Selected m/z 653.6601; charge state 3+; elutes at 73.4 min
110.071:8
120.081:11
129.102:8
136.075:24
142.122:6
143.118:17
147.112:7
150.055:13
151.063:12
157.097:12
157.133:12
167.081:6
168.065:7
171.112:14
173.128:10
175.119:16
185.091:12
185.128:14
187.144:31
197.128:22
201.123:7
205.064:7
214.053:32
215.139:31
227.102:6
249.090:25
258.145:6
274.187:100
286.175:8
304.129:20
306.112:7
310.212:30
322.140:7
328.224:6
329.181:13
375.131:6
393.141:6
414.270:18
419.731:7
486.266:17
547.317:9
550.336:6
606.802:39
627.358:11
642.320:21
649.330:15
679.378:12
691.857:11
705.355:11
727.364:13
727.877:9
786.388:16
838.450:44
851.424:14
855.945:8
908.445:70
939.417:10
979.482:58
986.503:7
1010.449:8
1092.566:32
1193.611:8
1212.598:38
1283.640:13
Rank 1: TM[+15.9949]GSLAVAPESLHYPDVR, confident
Modified residues: oxidation on M2; Monoisotopic mass: 1957.9568 Da; Share of listed intensity explained: 37%; Cleavages seen: 12 of 17; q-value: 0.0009; Species: Marchantia polymorpha; Observed mass: 1957.958 Da; Termini: one end was not made by the enzyme
Interpreted peaks: 110.071 -> immonium H, 136.075 -> immonium Y, 175.119 -> y1, 185.091 -> b2-CH4SO, 249.090 -> b2, 258.145 -> internal GSL, 274.187 -> y2, 306.112 -> b3, 329.181 -> internal GSLA, 375.131 -> b4-H2O, 393.141 -> b4, 486.266 -> y4, 606.802 -> y10++, 642.320 -> y11++, 649.330 -> y5, 691.857 -> y12++, 786.388 -> y6, 855.945 -> y16++, 986.503 -> y8, 1212.598 -> y10, 1283.640 -> y11

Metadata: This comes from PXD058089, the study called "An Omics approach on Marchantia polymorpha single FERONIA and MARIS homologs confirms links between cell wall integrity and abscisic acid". Sample source (organism): Marchantia polymorpha. Recorded for this sample: run type: fraction series; material: thallus with rhizoids; pooled conditions: Tak-1, Tak-2, Mpfer-1, Mpmri-1; extract: strong cation exchange fractionation; fraction: SCX fraction 7. Digestion was done with trypsin. Tandem mass spectra were obtained on Q Exactive Plus by means of HCD fragmentation.